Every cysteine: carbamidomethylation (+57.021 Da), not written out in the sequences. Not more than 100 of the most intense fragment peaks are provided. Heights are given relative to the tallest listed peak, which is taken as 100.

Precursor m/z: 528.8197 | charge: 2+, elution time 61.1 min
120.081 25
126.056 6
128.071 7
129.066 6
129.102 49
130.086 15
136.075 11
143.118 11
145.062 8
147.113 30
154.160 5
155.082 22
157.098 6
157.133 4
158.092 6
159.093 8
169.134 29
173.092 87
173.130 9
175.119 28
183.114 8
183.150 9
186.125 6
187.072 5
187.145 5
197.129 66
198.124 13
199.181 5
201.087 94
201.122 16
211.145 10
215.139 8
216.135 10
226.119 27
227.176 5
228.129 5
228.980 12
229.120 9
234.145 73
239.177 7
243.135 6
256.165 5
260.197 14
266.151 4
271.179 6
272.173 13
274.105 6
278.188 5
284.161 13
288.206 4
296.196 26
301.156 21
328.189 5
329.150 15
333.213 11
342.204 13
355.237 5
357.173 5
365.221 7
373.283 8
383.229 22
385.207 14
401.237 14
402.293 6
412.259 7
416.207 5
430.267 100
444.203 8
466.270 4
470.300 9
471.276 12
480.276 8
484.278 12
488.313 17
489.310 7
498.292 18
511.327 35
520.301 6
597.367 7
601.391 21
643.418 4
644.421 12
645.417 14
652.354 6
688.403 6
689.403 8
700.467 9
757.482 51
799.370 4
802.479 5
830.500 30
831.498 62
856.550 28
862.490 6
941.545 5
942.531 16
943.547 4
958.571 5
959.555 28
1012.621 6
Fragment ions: 129.102 y1-H2O | 130.086 y1-NH3 | 147.113 y1 | 173.092 a2 | 201.087 b2 | 256.165 internal-VGV | 260.197 y2 | 328.189 internal-VLD | 342.204 internal-LDL | 357.173 b4 | 373.283 y3 | 385.207 internal-EVGV | 470.300 y4-H2O | 471.276 y4-NH3 | 488.313 y4 | 520.301 prec-NH3++ | 601.391 y5 | 700.467 y6 | 757.482 y7 | 856.550 y8
Call: AEVGVLDLIK
Conf.: secure, 99%
Not ruled out: none
Calculated monoisotopic mass: 1055.6227 Da
Mass error: +2.1 ppm
Bonds covered: 8 of 9
Order not fixed by the main ion series: A1-E2

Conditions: The sample: organism: Metallosphaera javensis; material: whole cells; treatment: none (host monoculture). The digest was prepared with trypsin. MS/MS on Orbitrap Exploris 480, fragmentation by HCD.